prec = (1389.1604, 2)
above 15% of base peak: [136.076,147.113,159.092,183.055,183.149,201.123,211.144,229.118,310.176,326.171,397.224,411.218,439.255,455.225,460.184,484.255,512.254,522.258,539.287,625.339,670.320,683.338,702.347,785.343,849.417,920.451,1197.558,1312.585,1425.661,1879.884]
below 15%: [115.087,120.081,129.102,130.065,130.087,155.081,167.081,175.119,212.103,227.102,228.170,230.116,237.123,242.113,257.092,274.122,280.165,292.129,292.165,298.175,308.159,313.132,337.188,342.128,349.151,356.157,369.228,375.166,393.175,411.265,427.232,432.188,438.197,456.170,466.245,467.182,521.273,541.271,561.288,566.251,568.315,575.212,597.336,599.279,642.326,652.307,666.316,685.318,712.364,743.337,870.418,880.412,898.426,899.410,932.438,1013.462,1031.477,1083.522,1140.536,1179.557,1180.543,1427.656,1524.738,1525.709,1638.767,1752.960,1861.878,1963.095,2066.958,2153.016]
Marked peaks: 120.08 = imm F, 129.10 = y1-H2O, 130.09 = y1-NH3, 136.08 = imm Y, 147.11 = y1, 155.08 = int(PG), 159.09 = imm W, 183.15 = int(LP-CO), 201.12 = a2, 211.14 = int(LP), 212.10 = int(QT-H2O), 227.10 = int(EP), 229.12 = b2, 230.12 = int(QT), 242.11 = int(PGS), 292.13 = int(YQ), 292.17 = y2-H2O, 298.18 = a3, 308.16 = b3-H2O, 310.18 = y2, 326.17 = b3, 349.15 = int(GGYA), 356.16 = int(PGSN), 375.17 = int(YQT-H2O), 393.18 = int(YQT), 397.22 = int(PIW), 439.26 = b4, 455.23 = int(PGSNV), 460.18 = int(WSGE), 484.26 = int(PIWS), 521.27 = y4-H2O, 522.26 = y4-NH3, 539.29 = y4, 597.34 = a5, 625.34 = b5, 670.32 = int(PIWSGE), 685.32 = y5-NH3, 702.35 = y5, 712.36 = b6, 849.42 = y6, 880.41 = b8-H2O, 898.43 = b8, 920.45 = y7, 1083.52 = y8, 1140.54 = y9, 1179.56 = y10-H2O, 1197.56 = y10, 1312.59 = y11, 1425.66 = y12, 1524.74 = y13, 1638.77 = y14, 1861.88 = y17-H2O, 1879.88 = y17
Peptide: DLPIWSGEPGSNVLDGGYAFYQTYK
Match probability: 99%
Mods: none; Precursor mass error: +1.5 ppm; Bonds covered: 19 of 24

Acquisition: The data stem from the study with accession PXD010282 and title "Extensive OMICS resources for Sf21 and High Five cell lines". Organisms in this study: Spodoptera frugiperda and Trichoplusia ni. Peptides were generated by digestion with trypsin. Fragment m/z values are singly charged equivalents where a charge could be assigned, and as recorded otherwise.